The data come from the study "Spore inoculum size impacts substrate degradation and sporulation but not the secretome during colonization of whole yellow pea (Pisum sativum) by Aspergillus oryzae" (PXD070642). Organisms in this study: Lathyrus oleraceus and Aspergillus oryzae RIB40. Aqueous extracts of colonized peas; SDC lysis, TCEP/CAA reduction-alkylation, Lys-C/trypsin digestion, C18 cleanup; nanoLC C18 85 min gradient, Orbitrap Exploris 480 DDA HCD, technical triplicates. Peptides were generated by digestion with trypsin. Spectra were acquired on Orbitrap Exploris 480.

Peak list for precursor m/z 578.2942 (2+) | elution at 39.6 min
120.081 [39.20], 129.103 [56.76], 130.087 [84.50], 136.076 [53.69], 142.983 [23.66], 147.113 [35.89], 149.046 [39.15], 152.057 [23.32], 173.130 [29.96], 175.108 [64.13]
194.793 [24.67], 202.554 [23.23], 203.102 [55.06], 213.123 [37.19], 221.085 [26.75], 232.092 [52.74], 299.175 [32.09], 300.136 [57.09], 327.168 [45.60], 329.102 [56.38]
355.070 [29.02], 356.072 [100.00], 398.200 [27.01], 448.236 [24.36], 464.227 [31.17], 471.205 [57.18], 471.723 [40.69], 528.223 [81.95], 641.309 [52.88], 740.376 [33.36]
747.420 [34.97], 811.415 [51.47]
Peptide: SGSIAVIGPM(ox)AH
Posterior probability: 0.95
Modifications: oxidation on M10
Chemical formula: C49H82N14O16S
Calculated monoisotopic mass: 1154.5754 Da
Error: -1.3 ppm
Cleavages seen: 6 of 11
Peptide ends: one end was not made by the enzyme
Stretches of unproven order: S1-S3, P9-H12
Annotation:
232.09 b3
327.17 b4-H2O
398.20 b5-H2O
464.23 y5-CH4SO
471.21 y4
528.22 y5
641.31 y6
740.38 y7
747.42 y8-CH4SO
811.42 y8